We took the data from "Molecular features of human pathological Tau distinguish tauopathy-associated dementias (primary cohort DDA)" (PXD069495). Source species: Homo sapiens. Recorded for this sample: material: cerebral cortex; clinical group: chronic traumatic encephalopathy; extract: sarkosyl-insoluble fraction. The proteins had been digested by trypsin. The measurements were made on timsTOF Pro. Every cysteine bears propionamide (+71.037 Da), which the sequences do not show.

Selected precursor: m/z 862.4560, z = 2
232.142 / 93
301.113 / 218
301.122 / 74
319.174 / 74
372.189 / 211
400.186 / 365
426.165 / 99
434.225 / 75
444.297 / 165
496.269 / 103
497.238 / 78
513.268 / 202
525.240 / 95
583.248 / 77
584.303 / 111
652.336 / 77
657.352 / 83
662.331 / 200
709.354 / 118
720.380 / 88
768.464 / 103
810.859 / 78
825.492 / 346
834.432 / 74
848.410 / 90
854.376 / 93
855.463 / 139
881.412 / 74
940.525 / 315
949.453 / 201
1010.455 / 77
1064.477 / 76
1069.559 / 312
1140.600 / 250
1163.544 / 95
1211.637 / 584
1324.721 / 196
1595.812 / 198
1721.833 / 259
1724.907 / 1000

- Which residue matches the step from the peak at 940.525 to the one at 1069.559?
  It works out to 129.034, which fits glutamate (E) (residue mass 129.043).

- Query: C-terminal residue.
  Arginine, written R.

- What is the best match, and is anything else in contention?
  ANDVIAAEDGPQVLVGR (0.99)

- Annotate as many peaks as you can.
  y2 at 232.142, b3 at 301.113, a4 at 372.189, b4 at 400.186, y4 at 444.297, b5 at 513.268, b6 at 584.303, y7 at 768.464, y8 at 825.492, b9-H2O at 881.412, y9 at 940.525, y10 at 1069.559, y11 at 1140.600, b12-H2O at 1163.544, y12 at 1211.637, y13 at 1324.721

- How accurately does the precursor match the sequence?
  With a calculated m/z of 862.4523, the error comes to +4.3 ppm.

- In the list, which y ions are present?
  y2, y4, y7, y8, y9, y10, y11, y12 and y13.

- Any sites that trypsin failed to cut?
  No.